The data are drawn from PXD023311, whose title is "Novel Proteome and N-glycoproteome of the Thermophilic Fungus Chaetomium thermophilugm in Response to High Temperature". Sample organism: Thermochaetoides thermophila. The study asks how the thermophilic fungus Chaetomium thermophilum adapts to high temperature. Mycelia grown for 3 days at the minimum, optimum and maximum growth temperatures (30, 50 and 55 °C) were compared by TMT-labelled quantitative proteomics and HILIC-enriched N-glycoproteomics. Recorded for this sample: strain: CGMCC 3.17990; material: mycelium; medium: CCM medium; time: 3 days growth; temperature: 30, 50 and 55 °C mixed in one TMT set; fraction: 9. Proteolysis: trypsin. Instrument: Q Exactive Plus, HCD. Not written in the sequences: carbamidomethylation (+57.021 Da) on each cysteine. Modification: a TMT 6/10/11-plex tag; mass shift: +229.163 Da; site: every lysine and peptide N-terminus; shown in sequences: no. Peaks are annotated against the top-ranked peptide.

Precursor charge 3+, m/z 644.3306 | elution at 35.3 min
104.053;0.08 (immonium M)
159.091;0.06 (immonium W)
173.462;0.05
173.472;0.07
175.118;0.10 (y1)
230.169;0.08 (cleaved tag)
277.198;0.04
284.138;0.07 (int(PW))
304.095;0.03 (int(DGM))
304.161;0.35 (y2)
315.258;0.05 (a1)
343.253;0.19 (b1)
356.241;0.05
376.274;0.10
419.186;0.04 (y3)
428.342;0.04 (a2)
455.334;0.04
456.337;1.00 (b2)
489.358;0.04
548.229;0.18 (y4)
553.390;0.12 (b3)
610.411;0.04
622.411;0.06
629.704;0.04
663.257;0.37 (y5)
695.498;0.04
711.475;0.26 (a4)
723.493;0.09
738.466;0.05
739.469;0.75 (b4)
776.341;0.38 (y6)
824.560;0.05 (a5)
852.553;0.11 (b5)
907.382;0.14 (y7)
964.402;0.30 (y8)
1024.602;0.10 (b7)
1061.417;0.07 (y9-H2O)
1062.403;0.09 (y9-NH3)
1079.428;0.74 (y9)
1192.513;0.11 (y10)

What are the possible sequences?
LLPWLDGMLDEDER (prob. 99%)